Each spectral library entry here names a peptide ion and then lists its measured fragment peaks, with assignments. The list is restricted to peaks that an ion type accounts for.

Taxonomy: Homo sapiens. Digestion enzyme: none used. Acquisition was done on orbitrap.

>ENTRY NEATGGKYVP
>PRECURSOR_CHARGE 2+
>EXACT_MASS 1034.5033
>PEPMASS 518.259
72.0813,25.1 Imm-V
74.0606,5.2 Imm-T
84.0812,19.2 Imm-K-NH3
87.0558,9.3 a1
102.0552,9.5 Imm-E
116.0708,100.0 y1
136.0757,12.5 Imm-Y
216.0977,22.3 a2
226.0821,15.1 b2-H2O
244.0926,38.7 b2
315.1294,14.2 b3
388.2007,5.6 y8-NH3^2+
416.1761,4.3 b4
803.3643,7.0 b8-H2O
821.3777,23.5 b8
920.4443,18.2 b9
Certainty: 99%

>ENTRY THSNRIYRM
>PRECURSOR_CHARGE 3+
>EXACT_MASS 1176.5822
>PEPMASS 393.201
86.0970,9.9 Imm-L/I
104.0534,2.7 Imm-M
136.0759,2.0 Imm-Y
211.1196,1.9 a2
239.1144,10.9 b2
451.2101,2.4 y3-H2O
469.2241,2.9 y3
582.3073,2.8 y4
939.4830,100.0 y7
1076.5403,88.9 y8
Certainty: 95%

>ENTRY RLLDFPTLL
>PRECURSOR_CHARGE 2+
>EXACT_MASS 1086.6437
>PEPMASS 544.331
86.0968,100.0 Imm-L/I
120.0808,17.0 Imm-F
132.1018,24.5 y1
201.1236,7.5 internal-LD-CO
227.1757,3.8 y2-H2O
229.1184,3.3 internal-LD
245.1856,13.9 y2
422.2394,3.5 b7^2+
498.3023,23.7 b4
645.3704,43.8 b5
815.4781,10.7 a7
825.4595,69.5 b7-H2O
843.4709,40.8 b7
928.5621,9.7 a8
956.5586,12.5 b8
Certainty: 95%

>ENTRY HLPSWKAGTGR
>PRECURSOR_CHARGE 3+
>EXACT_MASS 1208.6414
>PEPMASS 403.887
159.0920,41.9 Imm-W
175.1195,37.1 y1
215.1146,5.5 y2-NH3
223.1560,58.7 a2
230.1144,7.2 internal-AGT
251.1510,54.5 b2
315.1777,13.1 y3-H2O
373.1840,5.7 y4-NH3
390.2104,33.6 y4
417.2250,5.7 b4-H2O
461.2476,100.0 y5
480.2593,5.4 y9^2+
589.3432,25.2 y6
775.4200,14.4 y7
862.4565,18.1 y8
Certainty: 99%

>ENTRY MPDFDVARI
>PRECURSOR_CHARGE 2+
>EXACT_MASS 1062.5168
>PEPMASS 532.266
120.0812,100.0 Imm-F
132.1023,7.7 y1
359.2406,5.5 y3
458.3098,27.6 y4
466.7489,6.4 y8^2+
475.1838,8.9 internal-PDFD
573.3374,20.6 y5
720.4058,58.6 y6
835.4330,78.9 y7
932.4867,36.6 y8
Certainty: 99%